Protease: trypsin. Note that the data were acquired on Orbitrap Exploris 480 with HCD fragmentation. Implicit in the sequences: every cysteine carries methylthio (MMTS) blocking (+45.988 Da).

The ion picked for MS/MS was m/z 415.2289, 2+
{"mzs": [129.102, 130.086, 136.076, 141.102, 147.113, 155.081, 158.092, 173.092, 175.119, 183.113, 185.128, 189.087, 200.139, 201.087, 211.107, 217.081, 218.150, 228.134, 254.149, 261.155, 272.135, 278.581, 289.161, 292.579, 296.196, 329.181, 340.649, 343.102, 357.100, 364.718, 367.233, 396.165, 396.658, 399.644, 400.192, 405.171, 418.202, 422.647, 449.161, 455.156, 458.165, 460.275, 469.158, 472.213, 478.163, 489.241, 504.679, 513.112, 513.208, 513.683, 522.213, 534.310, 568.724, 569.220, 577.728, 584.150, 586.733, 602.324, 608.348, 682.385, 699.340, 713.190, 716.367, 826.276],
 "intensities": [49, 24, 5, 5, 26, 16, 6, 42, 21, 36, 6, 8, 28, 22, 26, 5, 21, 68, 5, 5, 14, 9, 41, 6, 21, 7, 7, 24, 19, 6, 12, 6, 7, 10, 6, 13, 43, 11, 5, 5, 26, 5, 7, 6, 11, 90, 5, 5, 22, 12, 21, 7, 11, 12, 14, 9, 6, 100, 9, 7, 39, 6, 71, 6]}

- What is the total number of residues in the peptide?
  Length: 7 residues.

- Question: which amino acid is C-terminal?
  Arginine (R).

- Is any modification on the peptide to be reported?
  No, none to report.

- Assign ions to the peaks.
  175.119 is y1 +R; 289.161 is y2 +N; 418.202 is y3 +E; 489.241 is y4 +A; 602.324 is y5 +L; 716.367 is y6 +N; 228.134 is b2 +LN; 158.092 is y1-NH3; 272.135 is y2-NH3; 400.192 is y3-H2O; 472.213 is y4-NH3; 699.340 is y6-NH3; 211.107 is b2-NH3; 200.139 is a2; 173.092 is AE-CO internal; 185.128 is LA internal; 201.087 is AE internal

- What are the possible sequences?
  LNLAENR
Match confidence: near certain, 99%

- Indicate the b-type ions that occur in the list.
  b2.